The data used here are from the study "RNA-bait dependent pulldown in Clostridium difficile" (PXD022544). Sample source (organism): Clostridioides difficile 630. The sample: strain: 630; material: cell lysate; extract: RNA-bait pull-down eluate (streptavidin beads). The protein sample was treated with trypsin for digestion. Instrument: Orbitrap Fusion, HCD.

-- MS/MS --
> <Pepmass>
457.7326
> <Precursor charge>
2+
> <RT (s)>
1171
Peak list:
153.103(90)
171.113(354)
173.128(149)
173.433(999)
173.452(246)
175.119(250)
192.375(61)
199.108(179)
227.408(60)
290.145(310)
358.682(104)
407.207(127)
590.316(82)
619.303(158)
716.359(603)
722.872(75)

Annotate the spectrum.
175.119 y1; 290.145 y2; 619.303 y5; 716.359 y6; 358.682 y6 2+; 407.207 y7 2+; 199.108 b2; 171.113 a2

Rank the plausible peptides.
{"TPPTIDDR": 0.99}